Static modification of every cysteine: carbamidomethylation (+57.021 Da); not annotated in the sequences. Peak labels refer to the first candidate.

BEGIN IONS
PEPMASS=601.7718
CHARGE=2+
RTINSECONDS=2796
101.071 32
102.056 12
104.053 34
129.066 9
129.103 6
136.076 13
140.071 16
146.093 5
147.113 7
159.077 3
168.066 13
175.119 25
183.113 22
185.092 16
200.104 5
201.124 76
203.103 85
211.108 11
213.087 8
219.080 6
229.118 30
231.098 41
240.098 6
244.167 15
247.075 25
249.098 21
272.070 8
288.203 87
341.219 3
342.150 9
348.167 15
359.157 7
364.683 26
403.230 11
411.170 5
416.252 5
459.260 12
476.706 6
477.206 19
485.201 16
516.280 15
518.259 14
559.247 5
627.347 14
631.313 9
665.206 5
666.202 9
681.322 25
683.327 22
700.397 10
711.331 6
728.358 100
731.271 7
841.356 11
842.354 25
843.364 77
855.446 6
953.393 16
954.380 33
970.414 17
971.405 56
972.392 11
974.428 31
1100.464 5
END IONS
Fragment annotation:
147.113	y1
244.167	y2
516.280	y5
631.313	y6
728.358	y7
364.683	y7++
974.428	y9
229.118	b2
129.103	y1-H2O
711.331	y7-NH3
211.108	b2-H2O
342.150	b3-H2O
102.056	a1
201.124	a2
485.201	PDSNA internal
104.053	imm(M)
Likeliest peptide: EVMDPDSNAPK
Certainty: 0.99
Alternative assignments: nothing close
Explained intensity: 31%
Backbone bonds with an ion: 6 of 10
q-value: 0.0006
Observed mass: 1201.529 Da
Another precursor seems to contribute: TEQCYDDIR/2 at m/z 600.25, with y1 175.119, b2 231.098, y2 288.203, b3 359.157, y3 403.230, y4 518.259, y5 681.322, y6 841.356

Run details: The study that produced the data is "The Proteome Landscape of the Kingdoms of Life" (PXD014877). Recorded for this sample: organism: Gallus gallus; fraction: high-pH fraction 7. Digested with trypsin. The instrument in this experiment was Q Exactive; ions were fragmented by HCD.